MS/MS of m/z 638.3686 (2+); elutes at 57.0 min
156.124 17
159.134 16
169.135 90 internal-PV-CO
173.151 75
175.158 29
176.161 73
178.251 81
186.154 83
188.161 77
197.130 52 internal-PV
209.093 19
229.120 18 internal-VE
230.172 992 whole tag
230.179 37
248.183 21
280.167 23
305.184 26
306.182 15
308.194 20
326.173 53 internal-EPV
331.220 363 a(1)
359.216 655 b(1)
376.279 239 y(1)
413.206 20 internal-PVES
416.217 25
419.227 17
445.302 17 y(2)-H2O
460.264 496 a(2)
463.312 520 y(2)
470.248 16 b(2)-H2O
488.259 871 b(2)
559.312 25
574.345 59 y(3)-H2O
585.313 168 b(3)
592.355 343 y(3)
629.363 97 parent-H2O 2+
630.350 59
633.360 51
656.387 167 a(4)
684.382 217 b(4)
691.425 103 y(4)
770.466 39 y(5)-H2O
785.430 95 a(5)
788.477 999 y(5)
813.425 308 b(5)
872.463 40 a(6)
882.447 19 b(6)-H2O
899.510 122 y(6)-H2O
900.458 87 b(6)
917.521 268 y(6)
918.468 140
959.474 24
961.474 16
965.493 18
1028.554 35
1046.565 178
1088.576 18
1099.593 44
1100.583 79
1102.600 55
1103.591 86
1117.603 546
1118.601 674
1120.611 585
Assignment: [+229.1629]-EEPVESK[+229.1629]
Estimated probability: 0.99
Elemental formula: C50[13C]8H96N10[15N]2O19; Bonds covered: 6 of 6; From protein: Sec-independent protein translocase protein TatA (tatA, B8G0N0); Protein positions: 74-80

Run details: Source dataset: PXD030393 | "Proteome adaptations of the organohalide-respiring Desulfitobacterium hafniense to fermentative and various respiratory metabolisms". Sampled organism(s): Desulfitobacterium hafniense DCB-2. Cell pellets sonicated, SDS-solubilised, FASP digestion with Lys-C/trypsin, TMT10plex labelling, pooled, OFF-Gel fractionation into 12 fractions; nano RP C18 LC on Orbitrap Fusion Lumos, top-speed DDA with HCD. Sample conditions: strain: DCB-2; material: cells; extract: OFF-Gel peptide fraction; fraction: 01. Protease used: trypsin. Precursors were fragmented using HCD; instrument: Orbitrap Fusion Lumos.